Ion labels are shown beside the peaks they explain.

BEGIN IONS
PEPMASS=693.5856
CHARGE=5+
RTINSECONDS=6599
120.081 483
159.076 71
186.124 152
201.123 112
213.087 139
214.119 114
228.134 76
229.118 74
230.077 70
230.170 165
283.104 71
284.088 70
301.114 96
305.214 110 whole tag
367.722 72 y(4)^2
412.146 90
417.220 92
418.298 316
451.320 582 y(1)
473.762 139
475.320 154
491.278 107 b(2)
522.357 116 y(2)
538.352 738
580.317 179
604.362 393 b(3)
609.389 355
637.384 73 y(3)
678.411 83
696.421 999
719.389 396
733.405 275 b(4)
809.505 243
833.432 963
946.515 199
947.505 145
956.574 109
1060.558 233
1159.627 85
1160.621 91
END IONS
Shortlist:
* [TMTpro]-ADIEISGPK[TMTpro]VDIDAPDVSIEGPDAK[TMTpro] | 0.85
* anything else | 0.15
Modified residues: a TMTpro tag on the N-terminus, a TMTpro tag on K9 and a TMTpro tag on K25; Explained intensity: 19%; Backbone bonds with an ion: 7 of 24; Organism: Homo sapiens; Observed mass: 3462.892 Da
Probably mixed in: [TMTpro]-LGEDNINVVEGNEQFISASK[TMTpro] [z=4] - b(2) 475.320, y(2) 538.352, y(3) 609.389, y(4) 696.421, b(4) 719.389, y(5) 809.505, b(5) 833.432, b(6) 946.515, y(6) 956.574, b(7) 1060.558, b(8) 1159.627

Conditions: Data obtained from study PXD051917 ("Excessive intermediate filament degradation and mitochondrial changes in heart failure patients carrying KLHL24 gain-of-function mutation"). In terms of species, the sample is from Homo sapiens. Cardiomyocytes were lysed in SDS, reduced, alkylated, digested with trypsin, labelled with TMTpro, pooled and split into 20 high-pH fractions. FFPE heart tissue was digested label-free. Both were run on nanoLC C18 with Orbitrap Exploris 480 DDA. Cleavage enzyme: trypsin. Spectra were recorded on Orbitrap Exploris 480 using HCD fragmentation.